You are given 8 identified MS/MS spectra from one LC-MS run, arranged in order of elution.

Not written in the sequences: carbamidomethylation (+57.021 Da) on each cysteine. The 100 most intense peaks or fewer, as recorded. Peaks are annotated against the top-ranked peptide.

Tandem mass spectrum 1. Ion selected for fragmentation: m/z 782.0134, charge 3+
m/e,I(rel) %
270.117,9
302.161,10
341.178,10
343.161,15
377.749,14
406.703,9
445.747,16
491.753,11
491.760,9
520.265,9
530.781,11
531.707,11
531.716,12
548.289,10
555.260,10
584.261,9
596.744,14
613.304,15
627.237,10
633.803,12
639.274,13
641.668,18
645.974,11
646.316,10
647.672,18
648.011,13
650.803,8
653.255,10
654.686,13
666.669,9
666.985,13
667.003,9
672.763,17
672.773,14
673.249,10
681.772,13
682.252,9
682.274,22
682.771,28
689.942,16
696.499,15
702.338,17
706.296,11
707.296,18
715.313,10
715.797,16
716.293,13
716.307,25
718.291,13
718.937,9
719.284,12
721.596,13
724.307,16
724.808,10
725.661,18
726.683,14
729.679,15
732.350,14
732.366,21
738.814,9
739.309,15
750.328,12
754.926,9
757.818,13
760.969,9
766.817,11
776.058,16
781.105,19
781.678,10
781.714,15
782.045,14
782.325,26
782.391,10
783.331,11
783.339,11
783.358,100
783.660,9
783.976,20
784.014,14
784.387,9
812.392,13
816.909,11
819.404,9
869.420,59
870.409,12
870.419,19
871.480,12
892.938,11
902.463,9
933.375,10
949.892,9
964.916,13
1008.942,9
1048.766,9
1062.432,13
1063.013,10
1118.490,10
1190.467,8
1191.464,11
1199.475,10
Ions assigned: y4 (548.289), y6 (812.392), y6^2 (406.703), y7 (869.420), y8^2 (491.753), y9^2 (520.265), b8 (933.375), b9 (1062.432), b9^2 (531.716), b10 (1191.464), b11^2 (653.255), b12^2 (681.772), b14^2 (766.817), b3-H2O (341.178), b5-H2O (584.261), b12-H2O^2 (672.763), b12-NH3^2 (673.249), b14-H2O^2 (757.818), b12^2 iso1 (682.274), b12^2 iso2 (682.771), y7 iso1 (870.419)
Potential peptides:
- KTEQDDSEEENGLGYTNTWK: 0.90
Backbone bonds with an ion: 8 of 19; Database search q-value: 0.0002; From protein: Uncharacterized protein (NEF87_004807, A0ABY6I074); Location: 16-35

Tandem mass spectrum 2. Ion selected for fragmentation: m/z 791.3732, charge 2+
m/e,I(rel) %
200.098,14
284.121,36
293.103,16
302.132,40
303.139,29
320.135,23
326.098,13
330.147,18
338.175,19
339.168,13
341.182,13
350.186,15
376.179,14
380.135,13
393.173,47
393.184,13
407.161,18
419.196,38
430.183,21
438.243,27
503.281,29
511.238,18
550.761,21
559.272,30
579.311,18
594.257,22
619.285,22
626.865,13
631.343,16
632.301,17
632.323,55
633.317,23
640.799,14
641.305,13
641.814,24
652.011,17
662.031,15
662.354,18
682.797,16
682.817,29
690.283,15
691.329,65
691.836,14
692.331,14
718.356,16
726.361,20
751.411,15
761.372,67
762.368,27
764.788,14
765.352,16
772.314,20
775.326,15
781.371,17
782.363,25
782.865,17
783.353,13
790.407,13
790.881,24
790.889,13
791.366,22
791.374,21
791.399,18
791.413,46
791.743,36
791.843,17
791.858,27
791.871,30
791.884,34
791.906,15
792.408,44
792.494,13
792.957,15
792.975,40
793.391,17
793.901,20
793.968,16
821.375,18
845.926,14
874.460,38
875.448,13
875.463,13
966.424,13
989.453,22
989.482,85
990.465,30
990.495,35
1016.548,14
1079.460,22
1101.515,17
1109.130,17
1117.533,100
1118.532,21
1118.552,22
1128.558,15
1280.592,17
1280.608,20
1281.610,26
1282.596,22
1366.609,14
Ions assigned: y4 (503.281), y5 (632.323), y6 (761.372), y7 (874.460), y8 (989.482), y9 (1117.533), y9^2 (559.272), y10 (1280.608), y10^2 (640.799), y11^2 (691.329), b3 (302.132), b7 (821.375), b9 (1079.460), y9-NH3^2 (550.761), y10-NH3^2 (632.301), y11-NH3^2 (682.817), b3-H2O (284.121), b6-H2O (690.283), precursor-H2O^2 (782.363), precursor^2 (791.366), y10^2 iso1 (641.305), y11^2 iso1 (691.836), y6 iso1 (762.368), precursor-H2O^2 iso1 (782.865), y7 iso1 (875.463), y9 iso1 (1118.532), y10 iso1 (1281.610)
Potential peptides:
- AETYQDLEEENLK: 0.99
Backbone bonds with an ion: 8 of 12; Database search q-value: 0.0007; From protein: Chromosome partition protein Smc (NEF87_001709, A0ABY6HS80); Location: 165-177

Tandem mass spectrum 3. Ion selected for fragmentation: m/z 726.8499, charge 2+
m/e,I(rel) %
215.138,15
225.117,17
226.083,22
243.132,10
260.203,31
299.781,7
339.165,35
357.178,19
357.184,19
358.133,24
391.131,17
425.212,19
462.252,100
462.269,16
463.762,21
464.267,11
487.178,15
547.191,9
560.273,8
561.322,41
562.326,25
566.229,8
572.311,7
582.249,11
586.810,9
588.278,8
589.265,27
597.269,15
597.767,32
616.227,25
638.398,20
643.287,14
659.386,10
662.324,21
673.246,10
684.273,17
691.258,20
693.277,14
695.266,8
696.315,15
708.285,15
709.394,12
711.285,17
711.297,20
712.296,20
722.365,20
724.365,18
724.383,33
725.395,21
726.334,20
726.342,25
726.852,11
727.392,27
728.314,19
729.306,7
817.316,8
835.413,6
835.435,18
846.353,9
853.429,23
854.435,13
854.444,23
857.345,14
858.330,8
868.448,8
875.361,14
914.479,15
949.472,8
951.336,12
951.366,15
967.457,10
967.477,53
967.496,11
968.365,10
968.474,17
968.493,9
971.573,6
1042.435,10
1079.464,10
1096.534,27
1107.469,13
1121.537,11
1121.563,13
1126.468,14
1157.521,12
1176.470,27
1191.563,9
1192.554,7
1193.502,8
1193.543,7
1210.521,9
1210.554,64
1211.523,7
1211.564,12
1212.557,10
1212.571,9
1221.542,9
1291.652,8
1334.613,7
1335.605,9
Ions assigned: y4 (462.252), y5 (561.322), y6 (724.383), y7 (853.429), y8 (967.477), y9 (1096.534), y10 (1210.554), y11^2 (662.324), b2 (243.132), b3 (357.178), b6 (729.306), b10 (1193.502), y7-H2O (835.413), y8-H2O (949.472), y10-NH3 (1193.543), y10-NH3^2 (597.269), b3-H2O (339.165), b5-H2O (582.249), b6-H2O (711.297), b10-NH3 (1176.470), a2 (215.138), int(NEN) (358.133), int(NENE) (487.178), y5 iso1 (562.326), y7 iso1 (854.435), y8 iso1 (968.474), y10 iso1 (1211.564), y10 iso2 (1212.557), y10 iso2 (1212.571)
Potential peptides:
- ELNENEYVSDIK: 0.99
Backbone bonds with an ion: 9 of 11; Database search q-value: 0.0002; From protein: DUF4956 domain-containing protein (NEF87_004289, A0ABY6HZK7); Location: 239-250

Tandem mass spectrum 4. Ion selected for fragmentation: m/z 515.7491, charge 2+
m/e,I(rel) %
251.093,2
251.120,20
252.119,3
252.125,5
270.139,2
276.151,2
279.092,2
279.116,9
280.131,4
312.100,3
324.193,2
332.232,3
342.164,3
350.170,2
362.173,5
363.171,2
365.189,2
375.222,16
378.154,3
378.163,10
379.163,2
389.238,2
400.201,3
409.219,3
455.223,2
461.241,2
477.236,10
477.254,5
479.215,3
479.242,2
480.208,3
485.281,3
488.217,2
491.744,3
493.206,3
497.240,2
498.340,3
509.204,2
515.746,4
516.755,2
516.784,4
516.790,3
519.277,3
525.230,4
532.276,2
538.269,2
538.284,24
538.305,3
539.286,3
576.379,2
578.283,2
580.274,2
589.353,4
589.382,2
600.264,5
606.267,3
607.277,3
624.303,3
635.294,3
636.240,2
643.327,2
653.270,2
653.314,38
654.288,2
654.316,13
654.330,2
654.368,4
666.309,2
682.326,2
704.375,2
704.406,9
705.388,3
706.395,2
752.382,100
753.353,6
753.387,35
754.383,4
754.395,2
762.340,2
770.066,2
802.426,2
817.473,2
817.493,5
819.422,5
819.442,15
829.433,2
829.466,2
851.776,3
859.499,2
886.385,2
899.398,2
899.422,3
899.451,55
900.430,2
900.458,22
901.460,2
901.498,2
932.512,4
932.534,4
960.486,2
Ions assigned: y2 (276.151), y3 (375.222), y4 (538.284), y5 (653.314), y6 (752.382), y7 (899.451), b2 (279.116), b4 (493.206), y5-H2O (635.294), a2 (251.120), precursor^2 (515.746), int(FVD) (362.173), int(VDY) (378.163), int(VDYV) (477.236), int(FVDY) (525.230), a2 iso1 (252.125), int(VDY) iso1 (379.163), y4 iso1 (539.286), y5 iso1 (654.316), y6 iso1 (753.387), y6 iso2 (754.395), y7 iso1 (900.458), y7 iso2 (901.460)
Potential peptides:
- MFVDYVEK: 0.99
Backbone bonds with an ion: 6 of 7; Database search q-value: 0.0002; From protein: G domain-containing protein (NEF87_002790, A0ABY6HSW6); Location: 20-27

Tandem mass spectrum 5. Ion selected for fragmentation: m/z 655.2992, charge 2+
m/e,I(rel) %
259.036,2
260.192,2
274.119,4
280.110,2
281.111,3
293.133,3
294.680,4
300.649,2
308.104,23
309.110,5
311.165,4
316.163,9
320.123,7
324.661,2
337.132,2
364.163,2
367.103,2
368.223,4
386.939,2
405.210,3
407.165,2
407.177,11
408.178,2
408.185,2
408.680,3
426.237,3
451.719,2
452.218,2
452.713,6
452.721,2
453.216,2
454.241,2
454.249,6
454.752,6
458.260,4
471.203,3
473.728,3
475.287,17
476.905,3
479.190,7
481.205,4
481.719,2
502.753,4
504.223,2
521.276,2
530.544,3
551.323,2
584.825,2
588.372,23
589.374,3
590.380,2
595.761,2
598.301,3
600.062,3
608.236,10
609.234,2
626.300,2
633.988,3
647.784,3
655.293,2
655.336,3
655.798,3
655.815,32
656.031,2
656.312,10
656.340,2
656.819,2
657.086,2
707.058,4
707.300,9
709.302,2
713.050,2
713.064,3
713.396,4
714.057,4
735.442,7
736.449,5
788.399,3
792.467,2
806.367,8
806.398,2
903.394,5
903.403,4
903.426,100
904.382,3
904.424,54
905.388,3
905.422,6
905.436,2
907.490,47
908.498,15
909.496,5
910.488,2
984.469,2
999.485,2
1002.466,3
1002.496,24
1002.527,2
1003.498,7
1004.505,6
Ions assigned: y3 (364.163), y4 (479.190), y5 (608.236), y6 (707.300), y7 (806.367), y8 (903.426), y9 (1002.496), b2 (308.104), b3 (407.177), b4 (504.223), y9-H2O (984.469), a2 (280.110), b2 iso1 (309.110), b3 iso1 (408.178), b3 iso1 (408.185), y5 iso1 (609.234), y8 iso1 (904.424), y8 iso2 (905.422), y9 iso1 (1003.498), y9 iso2 (1004.505)
Potential peptides:
- FCVPVVEDCGK: 0.99
Backbone bonds with an ion: 7 of 10; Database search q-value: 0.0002; From protein: Acetate--CoA ligase [ADP-forming] I (NEF87_001703, A0ABY6HPG9); Location: 84-94

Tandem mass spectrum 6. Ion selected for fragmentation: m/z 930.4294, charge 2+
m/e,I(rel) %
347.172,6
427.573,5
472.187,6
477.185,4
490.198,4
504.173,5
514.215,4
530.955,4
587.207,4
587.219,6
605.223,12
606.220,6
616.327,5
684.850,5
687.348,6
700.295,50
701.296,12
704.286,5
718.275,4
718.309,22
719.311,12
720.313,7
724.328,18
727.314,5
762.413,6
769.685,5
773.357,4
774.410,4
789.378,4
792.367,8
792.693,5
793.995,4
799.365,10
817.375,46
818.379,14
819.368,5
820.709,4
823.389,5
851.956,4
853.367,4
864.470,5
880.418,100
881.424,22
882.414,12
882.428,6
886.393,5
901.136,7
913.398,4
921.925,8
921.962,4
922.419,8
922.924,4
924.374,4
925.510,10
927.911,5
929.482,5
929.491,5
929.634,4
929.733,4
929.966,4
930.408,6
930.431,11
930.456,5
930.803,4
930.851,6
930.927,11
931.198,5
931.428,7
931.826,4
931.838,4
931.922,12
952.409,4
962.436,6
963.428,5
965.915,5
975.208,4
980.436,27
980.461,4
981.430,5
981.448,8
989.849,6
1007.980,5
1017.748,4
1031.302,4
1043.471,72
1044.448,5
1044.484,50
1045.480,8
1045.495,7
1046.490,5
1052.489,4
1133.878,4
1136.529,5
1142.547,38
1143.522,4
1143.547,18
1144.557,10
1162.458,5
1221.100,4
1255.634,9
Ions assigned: y6 (724.328), y7 (823.389), y8 (880.418), y9 (1043.471), y10 (1142.547), y11 (1255.634), b4 (504.173), b5 (605.223), b6 (718.309), b7 (817.375), b8 (980.436), b10 (1136.529), b5-H2O (587.219), b6-H2O (700.295), b7-H2O (799.365), b8-H2O (962.436), a7 (789.378), precursor-NH3^2 (921.925), precursor^2 (930.431), int(IDCT) (490.198), b6-H2O iso1 (701.296), b6 iso1 (719.311), b6 iso2 (720.313), b7 iso1 (818.379), y8 iso1 (881.424), y8 iso2 (882.428), precursor-NH3^2 iso1 (922.419), precursor-NH3^2 iso2 (922.924), b8 iso1 (981.448), y10 iso1 (1143.547), y10 iso2 (1144.557)
Potential peptides:
- DIDCTIVYGVNNDAYK: 0.99
Backbone bonds with an ion: 7 of 15; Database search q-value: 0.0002; From protein: glyceraldehyde-3-phosphate dehydrogenase (NAD(P)(+)) (phosphorylating) (NEF87_004364, A0ABY6HZS9); Location: 127-142

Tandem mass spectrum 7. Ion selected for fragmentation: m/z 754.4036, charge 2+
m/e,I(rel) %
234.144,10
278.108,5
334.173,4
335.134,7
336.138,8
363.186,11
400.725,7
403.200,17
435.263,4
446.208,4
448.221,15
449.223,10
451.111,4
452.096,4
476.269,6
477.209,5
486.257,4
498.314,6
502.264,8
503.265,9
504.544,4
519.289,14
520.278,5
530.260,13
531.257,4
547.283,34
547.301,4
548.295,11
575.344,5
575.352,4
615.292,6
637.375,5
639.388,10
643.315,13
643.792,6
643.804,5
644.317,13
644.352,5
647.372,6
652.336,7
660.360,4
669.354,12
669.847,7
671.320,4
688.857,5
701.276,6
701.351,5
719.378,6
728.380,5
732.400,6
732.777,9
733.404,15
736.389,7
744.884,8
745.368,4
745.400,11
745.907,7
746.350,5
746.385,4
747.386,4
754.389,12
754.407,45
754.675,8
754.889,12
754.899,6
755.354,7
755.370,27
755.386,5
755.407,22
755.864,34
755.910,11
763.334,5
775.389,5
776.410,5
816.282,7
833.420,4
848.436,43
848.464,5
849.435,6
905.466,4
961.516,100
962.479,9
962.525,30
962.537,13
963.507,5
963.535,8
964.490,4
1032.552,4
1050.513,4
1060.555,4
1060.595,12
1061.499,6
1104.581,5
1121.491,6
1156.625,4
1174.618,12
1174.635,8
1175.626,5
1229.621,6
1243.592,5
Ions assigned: y2 (234.144), y3 (363.186), y4 (476.269), y5 (575.344), y7 (733.404), y8 (848.436), y9 (961.516), y10 (1060.595), y11 (1174.635), y12^2 (669.354), b3 (334.173), b4 (448.221), b5 (547.283), b6 (660.360), b7 (775.389), b10 (1032.552), y11-H2O (1156.625), y13-H2O^2 (688.857), b5-NH3 (530.260), a5 (519.289), precursor-H2O^2 (745.400), precursor^2 (754.407), int(GYN) (335.134), precursor-H2O^2 iso1 (745.907), y8 iso1 (849.435), y9 iso1 (962.525), y9 iso2 (963.535)
Potential peptides:
- LGYNVIDSAVIESK: 0.99
Backbone bonds with an ion: 10 of 13; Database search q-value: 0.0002; From protein: Metanogen output domain-containing protein (NEF87_004519, A0ABY6HXH9); Location: 130-143

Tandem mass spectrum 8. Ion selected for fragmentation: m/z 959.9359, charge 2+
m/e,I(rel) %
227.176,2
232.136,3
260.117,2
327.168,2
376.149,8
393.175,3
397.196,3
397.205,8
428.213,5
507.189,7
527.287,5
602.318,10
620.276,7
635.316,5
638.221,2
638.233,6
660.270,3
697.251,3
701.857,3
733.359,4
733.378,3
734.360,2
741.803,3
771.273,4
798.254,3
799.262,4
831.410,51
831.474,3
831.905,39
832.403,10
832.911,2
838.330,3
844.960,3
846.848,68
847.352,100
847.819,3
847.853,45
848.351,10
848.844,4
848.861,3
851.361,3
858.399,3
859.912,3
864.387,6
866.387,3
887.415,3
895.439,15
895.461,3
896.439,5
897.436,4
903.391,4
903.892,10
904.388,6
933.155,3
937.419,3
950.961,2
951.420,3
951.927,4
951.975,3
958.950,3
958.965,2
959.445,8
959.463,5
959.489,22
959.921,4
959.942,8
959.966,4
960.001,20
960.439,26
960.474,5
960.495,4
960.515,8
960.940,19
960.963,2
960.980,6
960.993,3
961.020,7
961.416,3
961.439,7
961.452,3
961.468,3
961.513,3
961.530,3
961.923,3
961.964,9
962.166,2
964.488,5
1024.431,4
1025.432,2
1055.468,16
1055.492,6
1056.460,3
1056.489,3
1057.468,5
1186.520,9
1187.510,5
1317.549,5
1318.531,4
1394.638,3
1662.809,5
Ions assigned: y6 (635.316), y8 (895.439), y9 (1055.468), y10 (1186.520), y11 (1317.549), y14^2 (846.848), y15^2 (903.391), b2 (227.176), b5 (602.318), b6 (733.359), b8 (1024.431), y14-NH3^2 (838.330), precursor-NH3^2 (951.420), int(PDY) (376.149), int(PDYM) (507.189), int(PDYMM) (638.233), b6 iso1 (734.360), y14^2 iso1 (847.352), y14^2 iso2 (847.853), y14^2 iso3 (848.351), y8 iso1 (896.439), y8 iso2 (897.436), precursor-NH3^2 iso1 (951.927), b8 iso1 (1025.432)
Potential peptides:
- ILPDYMMCPYCGTGLK: 0.99
Backbone bonds with an ion: 7 of 15; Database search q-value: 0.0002; From protein: DZANK-type domain-containing protein (NEF87_003544, A0ABY6HUS9); Location: 222-237

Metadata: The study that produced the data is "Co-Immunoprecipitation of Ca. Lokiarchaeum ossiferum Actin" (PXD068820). The specimen is from Candidatus Lokiarchaeum ossiferum. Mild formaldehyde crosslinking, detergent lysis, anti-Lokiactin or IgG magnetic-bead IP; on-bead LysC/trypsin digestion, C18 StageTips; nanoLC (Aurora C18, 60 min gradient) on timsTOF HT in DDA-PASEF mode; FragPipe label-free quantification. Sample conditions: material: formaldehyde-crosslinked cell lysate; treatment: anti-Lokiactin antibody pull-down; extract: immunoprecipitation, on-bead digest. Proteins were proteolysed with trypsin. Which instrument? timsTOF HT.